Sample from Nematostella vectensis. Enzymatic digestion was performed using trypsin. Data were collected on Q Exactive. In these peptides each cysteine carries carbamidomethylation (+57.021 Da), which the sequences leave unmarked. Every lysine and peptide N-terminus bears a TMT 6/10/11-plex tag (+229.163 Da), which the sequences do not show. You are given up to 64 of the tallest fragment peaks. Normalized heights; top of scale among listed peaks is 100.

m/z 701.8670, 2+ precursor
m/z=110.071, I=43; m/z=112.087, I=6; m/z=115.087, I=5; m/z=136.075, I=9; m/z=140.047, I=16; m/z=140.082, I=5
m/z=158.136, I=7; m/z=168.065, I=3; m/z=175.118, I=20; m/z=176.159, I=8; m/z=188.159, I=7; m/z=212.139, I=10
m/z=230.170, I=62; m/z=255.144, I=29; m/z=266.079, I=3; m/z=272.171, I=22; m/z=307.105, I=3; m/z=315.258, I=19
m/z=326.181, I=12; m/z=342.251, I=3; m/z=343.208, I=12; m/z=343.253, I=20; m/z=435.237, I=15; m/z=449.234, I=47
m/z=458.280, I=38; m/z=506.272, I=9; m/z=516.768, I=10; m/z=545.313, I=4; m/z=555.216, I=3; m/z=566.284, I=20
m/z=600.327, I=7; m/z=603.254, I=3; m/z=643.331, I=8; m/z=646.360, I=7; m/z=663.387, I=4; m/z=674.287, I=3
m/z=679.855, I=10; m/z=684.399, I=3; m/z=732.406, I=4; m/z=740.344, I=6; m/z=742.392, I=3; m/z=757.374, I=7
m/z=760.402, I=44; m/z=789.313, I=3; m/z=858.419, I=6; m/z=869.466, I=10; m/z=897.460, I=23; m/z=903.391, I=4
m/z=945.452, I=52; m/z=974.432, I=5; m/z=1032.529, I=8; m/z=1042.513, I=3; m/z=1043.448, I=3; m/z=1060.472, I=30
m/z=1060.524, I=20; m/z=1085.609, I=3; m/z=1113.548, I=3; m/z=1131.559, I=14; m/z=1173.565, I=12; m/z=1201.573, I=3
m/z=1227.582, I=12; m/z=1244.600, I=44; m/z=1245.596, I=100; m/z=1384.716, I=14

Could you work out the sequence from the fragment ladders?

Converting the precursor at m/z 701.8670 (2+) to neutral mass gives 1401.719 Da.

y series, C-terminal residue first, counted from water plus a proton (19.018):
y1 175.118: +156.100 = R
y2 272.171: +97.053 = P
y3 343.208: +71.037 = A
y4 506.272: +163.064 = Y
y5 643.331: +137.059 = H
y6 757.374: +114.043 = N
y7 858.419: +101.045 = T
y8 945.452: +87.033 = S
y9 1060.472: +115.020 = D
Remainder from the last y ion to MH+: 342.25 = L/I with the terminal +229.16

b series, read from the N-terminus, beginning at a proton (1.007):
b1 343.253: +342.246 = L/I with the terminal +229.16
b2 458.280: +115.027 = D
b3 545.313: +87.033 = S
b4 646.360: +101.047 = T
b5 760.402: +114.042 = N
b6 897.460: +137.058 = H
b7 1060.524: +163.064 = Y
b8 1131.559: +71.035 = A
The whole peptide (MH+ - H2O) lies 253.16 above the last b ion, matching a gap that could be P + R

Result: IDSTNHYAPR, 1401.720 Da (calculated). Note that the steps do not separate L from I.

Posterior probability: 99%
Labelled peaks: 175.118: y1; 272.171: y2; 343.208: y3; 506.272: y4; 643.331: y5; 757.374: y6; 858.419: y7; 945.452: y8; 1060.472: y9; 343.253: b1; 458.280: b2; 545.313: b3; 646.360: b4; 760.402: b5; 897.460: b6; 449.234: b6^2; 1060.524: b7; 1131.559: b8; 566.284: b8^2; 255.144: y2-NH3; 326.181: y3-NH3; 740.344: y6-NH3; 1043.448: y9-NH3; 742.392: b5-H2O; 1042.513: b7-H2O; 1113.548: b8-H2O; 315.258: a1; 732.406: a5; 869.466: a6; 1032.529: a7; 110.071: H immonium; 112.087: R-NH3 immonium; 136.075: Y immonium; 230.170: whole tag